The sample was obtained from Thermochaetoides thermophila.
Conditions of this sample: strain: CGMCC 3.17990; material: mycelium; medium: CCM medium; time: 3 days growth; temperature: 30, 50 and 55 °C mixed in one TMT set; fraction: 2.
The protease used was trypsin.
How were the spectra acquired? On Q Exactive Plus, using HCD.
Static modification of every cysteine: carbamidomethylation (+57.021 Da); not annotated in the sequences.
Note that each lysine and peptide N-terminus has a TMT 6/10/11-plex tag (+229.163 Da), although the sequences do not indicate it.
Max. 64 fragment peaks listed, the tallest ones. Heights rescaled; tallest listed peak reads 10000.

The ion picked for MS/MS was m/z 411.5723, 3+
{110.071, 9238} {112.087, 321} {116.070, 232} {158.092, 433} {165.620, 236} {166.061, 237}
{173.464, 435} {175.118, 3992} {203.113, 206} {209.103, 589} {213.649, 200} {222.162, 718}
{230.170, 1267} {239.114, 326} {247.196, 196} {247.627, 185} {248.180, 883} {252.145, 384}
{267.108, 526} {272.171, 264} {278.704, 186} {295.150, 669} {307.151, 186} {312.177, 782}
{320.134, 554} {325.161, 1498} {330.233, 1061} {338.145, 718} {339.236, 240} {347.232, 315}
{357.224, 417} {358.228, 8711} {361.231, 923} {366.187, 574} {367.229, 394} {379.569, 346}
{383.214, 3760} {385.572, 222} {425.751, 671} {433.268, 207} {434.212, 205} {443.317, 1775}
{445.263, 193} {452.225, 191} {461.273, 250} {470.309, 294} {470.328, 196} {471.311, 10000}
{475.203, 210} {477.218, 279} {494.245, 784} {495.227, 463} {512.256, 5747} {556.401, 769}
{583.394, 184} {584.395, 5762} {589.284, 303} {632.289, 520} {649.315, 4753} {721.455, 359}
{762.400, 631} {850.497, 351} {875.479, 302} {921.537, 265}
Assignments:
mz,ion
175.118,y1+
312.177,y2+
383.214,y3+
512.256,y4+
649.315,y5+
325.161,y5++
762.400,y6+
875.479,y7+
358.228,b1+
471.311,b2+
584.395,b3+
721.455,b4+
361.231,b4++
850.497,b5+
425.751,b5++
921.537,b6+
461.273,b6++
158.092,y1-NH3+
295.150,y2-NH3+
366.187,y3-NH3+
494.245,y4-H2O+
495.227,y4-NH3+
247.627,y4-H2O++
632.289,y5-NH3+
330.233,a1+
443.317,a2+
556.401,a3+
209.103,internal AH
239.114,internal HE-CO
267.108,internal HE
320.134,internal HEA-H2O
338.145,internal HEA
475.203,internal HEAH
110.071,imm. H
112.087,imm. R-NH3
230.170,intact tag
Shortlist:
1. QIIHEAHR, 99%
Formula: C51[13C]4H90N17[15N]O14
Monoisotopic mass: 1231.6988 Da
Precursor error: -3.1 ppm
Protein match: 5'-3' exoribonuclease 1 (CTHT_0028500, G0S7R0)